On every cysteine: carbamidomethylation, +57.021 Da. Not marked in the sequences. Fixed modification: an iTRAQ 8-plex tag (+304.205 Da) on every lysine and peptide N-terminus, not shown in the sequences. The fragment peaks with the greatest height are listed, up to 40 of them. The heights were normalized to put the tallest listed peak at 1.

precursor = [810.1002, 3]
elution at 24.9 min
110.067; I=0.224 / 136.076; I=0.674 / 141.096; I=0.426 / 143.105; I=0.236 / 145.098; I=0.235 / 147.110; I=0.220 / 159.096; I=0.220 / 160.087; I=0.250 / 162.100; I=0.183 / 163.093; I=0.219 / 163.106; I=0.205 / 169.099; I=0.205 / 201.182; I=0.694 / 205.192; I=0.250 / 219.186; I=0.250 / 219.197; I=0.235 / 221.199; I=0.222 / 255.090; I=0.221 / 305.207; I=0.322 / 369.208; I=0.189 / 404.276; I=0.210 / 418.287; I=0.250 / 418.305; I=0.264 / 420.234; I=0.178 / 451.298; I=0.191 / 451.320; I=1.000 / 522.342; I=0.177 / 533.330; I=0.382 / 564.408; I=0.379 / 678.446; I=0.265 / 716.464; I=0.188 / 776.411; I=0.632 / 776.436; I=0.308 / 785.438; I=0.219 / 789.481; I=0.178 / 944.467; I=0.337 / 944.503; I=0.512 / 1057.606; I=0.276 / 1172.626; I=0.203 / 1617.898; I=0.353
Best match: LDQDPALDSEYAQNLK
Conf.: 90%
Modifications: only the fixed ones | Chemical formula: C92[13C]14H170N26[15N]2O36 | Calculated monoisotopic mass: 2427.2743 Da | Intensity explained: 35% | Cleavages seen: 7 of 15 | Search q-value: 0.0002 | Order taken from the database: L1-D2, Q3-D4, P5-A6, L7-D8, S9-Q13
Ion assignments:
- y1, 451.320
- y2, 564.408
- y3, 678.446
- b2, 533.330
- b4, 776.411
- b6, 944.503
- b8, 1172.626
- y4-NH3, 789.481
- imm. Y, 136.076

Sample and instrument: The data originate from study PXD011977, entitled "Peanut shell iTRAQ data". Source species: Arachis hypogaea. Protease for the digest: trypsin. Note that the instrument was TripleTOF 5600.